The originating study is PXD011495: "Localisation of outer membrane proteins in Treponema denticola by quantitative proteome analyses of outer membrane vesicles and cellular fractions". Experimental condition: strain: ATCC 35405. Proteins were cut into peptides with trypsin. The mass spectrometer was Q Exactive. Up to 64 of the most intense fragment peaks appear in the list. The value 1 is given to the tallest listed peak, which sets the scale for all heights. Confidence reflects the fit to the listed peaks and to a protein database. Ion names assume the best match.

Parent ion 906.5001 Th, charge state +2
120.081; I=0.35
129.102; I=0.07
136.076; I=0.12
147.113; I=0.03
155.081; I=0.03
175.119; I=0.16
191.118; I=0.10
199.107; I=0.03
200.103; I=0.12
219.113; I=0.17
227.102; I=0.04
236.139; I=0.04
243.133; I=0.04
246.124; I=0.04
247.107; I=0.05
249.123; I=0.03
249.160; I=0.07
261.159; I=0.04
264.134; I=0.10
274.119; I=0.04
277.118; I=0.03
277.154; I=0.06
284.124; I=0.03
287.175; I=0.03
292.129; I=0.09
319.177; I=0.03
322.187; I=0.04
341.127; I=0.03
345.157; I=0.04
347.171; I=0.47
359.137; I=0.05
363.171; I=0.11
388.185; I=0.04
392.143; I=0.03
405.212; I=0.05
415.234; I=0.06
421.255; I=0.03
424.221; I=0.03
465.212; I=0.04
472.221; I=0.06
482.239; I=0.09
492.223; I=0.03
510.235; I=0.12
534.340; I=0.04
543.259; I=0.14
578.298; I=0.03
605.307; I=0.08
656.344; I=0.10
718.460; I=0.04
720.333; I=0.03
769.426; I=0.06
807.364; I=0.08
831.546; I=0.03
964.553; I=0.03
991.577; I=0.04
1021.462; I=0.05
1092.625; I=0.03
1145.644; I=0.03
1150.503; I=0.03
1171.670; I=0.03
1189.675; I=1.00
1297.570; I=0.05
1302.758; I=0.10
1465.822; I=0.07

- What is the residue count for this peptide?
  It has 15 residues.

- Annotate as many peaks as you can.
  * 175.119 = y1
* 322.187 = y2
* 421.255 = y3
* 534.340 = y4
* 718.460 = y6
* 831.546 = y7
* 991.577 = y8
* 1092.625 = y9
* 1189.675 = y10
* 1302.758 = y11
* 1465.822 = y12
* 219.113 = b2
* 347.171 = b3
* 510.235 = b4
* 1171.670 = y10-H2O
* 492.223 = b4-H2O
* 605.307 = b5-H2O
* 191.118 = a2
* 319.177 = a3
* 482.239 = a4
* 199.107 = internal-PT
* 200.103 = internal-AQ
* 246.124 = internal-C(cam)L-CO
* 249.160 = internal-YI-CO
* 264.134 = internal-QY-CO
* 274.119 = internal-C(cam)L
* 277.154 = internal-YI
* 292.129 = internal-QY
* 341.127 = internal-PTC(cam)-H2O
* 345.157 = internal-C(cam)LA
* 359.137 = internal-PTC(cam)
* 405.212 = internal-QYI
* 472.221 = internal-IPTC(cam)
* 543.259 = internal-PTC(cam)LA
* 656.344 = internal-PTC(cam)LAI
* 120.081 = imm(F)
* 136.076 = imm(Y)

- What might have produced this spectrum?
  FAQYIPTC(cam)LAILVFR
Certainty: 0.99

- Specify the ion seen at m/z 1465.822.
  m/z 1465.822 = y12; the last 12 residues (YIPTCLAILVFR), charge 1+.